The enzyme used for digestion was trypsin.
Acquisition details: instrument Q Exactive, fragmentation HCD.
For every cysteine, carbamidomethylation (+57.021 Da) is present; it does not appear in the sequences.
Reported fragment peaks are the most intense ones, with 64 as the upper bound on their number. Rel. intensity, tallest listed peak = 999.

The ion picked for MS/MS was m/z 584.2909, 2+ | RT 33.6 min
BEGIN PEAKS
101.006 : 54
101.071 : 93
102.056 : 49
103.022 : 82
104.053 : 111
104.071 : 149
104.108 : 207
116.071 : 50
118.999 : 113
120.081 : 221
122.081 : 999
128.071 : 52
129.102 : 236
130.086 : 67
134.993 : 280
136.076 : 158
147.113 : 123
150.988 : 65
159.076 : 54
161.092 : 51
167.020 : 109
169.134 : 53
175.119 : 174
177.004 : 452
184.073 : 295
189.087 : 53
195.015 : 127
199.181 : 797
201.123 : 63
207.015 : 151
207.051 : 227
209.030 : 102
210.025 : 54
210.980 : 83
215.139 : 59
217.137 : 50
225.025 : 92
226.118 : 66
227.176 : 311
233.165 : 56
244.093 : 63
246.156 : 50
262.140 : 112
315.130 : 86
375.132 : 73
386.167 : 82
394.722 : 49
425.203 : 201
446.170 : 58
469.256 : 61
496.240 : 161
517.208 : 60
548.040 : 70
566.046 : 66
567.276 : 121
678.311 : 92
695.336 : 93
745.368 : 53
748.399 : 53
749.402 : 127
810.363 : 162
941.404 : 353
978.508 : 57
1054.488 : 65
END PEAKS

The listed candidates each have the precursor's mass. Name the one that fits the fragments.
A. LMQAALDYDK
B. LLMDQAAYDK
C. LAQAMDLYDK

B fits best.

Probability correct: 99%
Fragment matches: 101.071 is imm Q; 104.053 is imm M; 129.102 is y1-H2O; 130.086 is y1-NH3; 136.076 is imm Y; 147.113 is y1; 199.181 is a2; 227.176 is b2; 262.140 is y2; 315.130 is int. DQA; 375.132 is int. MDQ; 386.167 is int. DQAA; 425.203 is y3; 446.170 is int. MDQA; 496.240 is y4; 567.276 is y5; 678.311 is y6-NH3; 695.336 is y6; 810.363 is y7; 941.404 is y8; 1054.488 is y9